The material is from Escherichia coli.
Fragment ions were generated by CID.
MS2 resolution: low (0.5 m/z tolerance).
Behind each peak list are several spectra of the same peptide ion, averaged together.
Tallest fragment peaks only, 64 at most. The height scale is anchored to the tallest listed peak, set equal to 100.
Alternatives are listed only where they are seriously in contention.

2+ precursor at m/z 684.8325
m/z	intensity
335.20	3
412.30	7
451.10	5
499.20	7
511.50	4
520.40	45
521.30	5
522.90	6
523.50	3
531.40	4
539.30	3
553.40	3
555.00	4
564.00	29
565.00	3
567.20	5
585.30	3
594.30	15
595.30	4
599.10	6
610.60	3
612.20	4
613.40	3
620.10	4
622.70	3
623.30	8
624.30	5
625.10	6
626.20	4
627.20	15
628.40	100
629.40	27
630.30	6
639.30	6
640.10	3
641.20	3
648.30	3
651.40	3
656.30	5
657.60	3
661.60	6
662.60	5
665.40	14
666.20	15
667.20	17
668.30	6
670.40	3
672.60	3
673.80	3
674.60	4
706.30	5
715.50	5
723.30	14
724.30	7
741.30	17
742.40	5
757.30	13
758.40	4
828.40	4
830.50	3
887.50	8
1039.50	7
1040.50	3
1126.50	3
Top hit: EISPNAEPPVC(cam)R - secure
Chemical formula: C57H93N17O20S; Theoretical neutral mass: 1367.6503 Da; Bond coverage: 7 of 11; Species: Escherichia coli; Residues the ladder does not order: E1-I2, P4-N5, P9-V10, C11-R12
Peak identities:
| m/z | ion |
|---|---|
| 335.20 | y2 |
| 520.40 | y9 2+ |
| 531.40 | y4 |
| 564.00 | y10 2+ |
| 594.30 | b6-H2O |
| 612.20 | b6 |
| 628.40 | y5 |
| 629.40 | y5 iso1 |
| 723.30 | b7-H2O |
| 741.30 | b7 |
| 742.40 | b7 iso1 |
| 757.30 | y6 |
| 758.40 | y6 iso1 |
| 828.40 | y7 |
| 1039.50 | y9 |
| 1040.50 | y9 iso1 |
| 1126.50 | y10 |